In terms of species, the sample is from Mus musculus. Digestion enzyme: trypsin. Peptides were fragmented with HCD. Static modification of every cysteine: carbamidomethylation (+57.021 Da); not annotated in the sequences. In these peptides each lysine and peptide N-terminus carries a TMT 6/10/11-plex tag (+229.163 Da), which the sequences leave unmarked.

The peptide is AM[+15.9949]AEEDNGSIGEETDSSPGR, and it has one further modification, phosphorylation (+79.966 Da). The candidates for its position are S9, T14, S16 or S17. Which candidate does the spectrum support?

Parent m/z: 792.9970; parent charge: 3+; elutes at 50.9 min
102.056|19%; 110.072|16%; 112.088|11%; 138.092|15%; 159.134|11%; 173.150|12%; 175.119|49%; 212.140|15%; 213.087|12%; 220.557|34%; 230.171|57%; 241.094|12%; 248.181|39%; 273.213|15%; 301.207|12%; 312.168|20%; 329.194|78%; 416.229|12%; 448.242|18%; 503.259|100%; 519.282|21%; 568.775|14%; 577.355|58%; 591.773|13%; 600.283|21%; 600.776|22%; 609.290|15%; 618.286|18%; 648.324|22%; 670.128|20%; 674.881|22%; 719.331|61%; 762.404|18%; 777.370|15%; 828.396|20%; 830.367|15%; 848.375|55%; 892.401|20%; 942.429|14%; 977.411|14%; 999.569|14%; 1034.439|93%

Placement on S9 fits y7 at 719.331, y8 at 848.375 and y10 at 1034.439; placement on T14 does not. Checked against y5 at 503.259, y7 at 719.331 and y10 at 1034.439: S9 fits, no fit for S16. The signal assigned to y5 at 503.259, y7 at 719.331 and y10 at 1034.439 is compatible with S9 and not with S17. Result: site S9, AM[+15.9949]AEEDNGS[+79.9663]IGEETDSSPGR.

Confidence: very strong, 99%
Explained peaks: 102.056 = E immonium; 112.088 = R-NH3 immonium; 175.119 = y1; 230.171 = whole tag; 273.213 = a1; 301.207 = b1; 312.168 = y3-NH3; 329.194 = y3; 416.229 = y4; 448.242 = b2; 503.259 = y5; 519.282 = b3; 618.286 = y6; 648.324 = b4; 719.331 = y7; 777.370 = b5; 828.396 = b6-CH4SO; 830.367 = y8-H2O; 848.375 = y8; 892.401 = b6; 977.411 = y9; 1034.439 = y10